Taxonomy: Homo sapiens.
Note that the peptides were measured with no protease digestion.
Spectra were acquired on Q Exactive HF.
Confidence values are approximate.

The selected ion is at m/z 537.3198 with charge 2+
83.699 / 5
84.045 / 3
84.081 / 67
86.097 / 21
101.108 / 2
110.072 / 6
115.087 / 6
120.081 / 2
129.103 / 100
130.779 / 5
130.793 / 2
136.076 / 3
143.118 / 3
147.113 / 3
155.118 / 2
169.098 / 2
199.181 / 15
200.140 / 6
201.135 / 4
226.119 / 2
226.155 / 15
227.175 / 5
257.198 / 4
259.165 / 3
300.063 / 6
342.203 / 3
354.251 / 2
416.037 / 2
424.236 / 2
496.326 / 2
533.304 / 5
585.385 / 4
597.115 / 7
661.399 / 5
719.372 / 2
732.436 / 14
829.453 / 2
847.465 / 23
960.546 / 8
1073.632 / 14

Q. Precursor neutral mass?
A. Neutral mass = 2 × (m/z − 1.00728) = 1072.625 Da.

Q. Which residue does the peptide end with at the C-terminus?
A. Lysine, symbol K.

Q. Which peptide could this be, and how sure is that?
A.
- ILDAKTREK	99%

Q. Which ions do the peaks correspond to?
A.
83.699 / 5 [unknown]
84.045 / 3 [imm. E-H2O]
84.081 / 67 [imm. K-NH3]
86.097 / 21 [imm. L/I]
101.108 / 2 [imm. K]
110.072 / 6 [unknown]
115.087 / 6 [unknown]
120.081 / 2 [unknown]
129.103 / 100 [y1-H2O]
130.779 / 5 [unknown]
130.793 / 2 [unknown]
136.076 / 3 [unknown]
143.118 / 3 [unknown]
147.113 / 3 [y1]
155.118 / 2 [unknown]
169.098 / 2 [unknown]
199.181 / 15 [a2]
200.140 / 6 [unknown]
201.135 / 4 [unknown]
226.119 / 2 [unknown]
226.155 / 15 [unknown]
227.175 / 5 [b2]
257.198 / 4 [unknown]
259.165 / 3 [unknown]
300.063 / 6 [unknown]
342.203 / 3 [b3]
354.251 / 2 [unknown]
416.037 / 2 [unknown]
424.236 / 2 [y7++]
496.326 / 2 [unknown]
533.304 / 5 [y4]
585.385 / 4 [unknown]
597.115 / 7 [unknown]
661.399 / 5 [y5]
719.372 / 2 [unknown]
732.436 / 14 [y6]
829.453 / 2 [y7-H2O]
847.465 / 23 [y7]
960.546 / 8 [y8]
1073.632 / 14 [precursor]

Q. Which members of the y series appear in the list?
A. y1, y4, y5, y6, y7 and y8.

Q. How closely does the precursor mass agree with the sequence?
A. The error is +0.9 ppm relative to the theoretical m/z of 537.3193.

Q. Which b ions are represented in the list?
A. b2 and b3.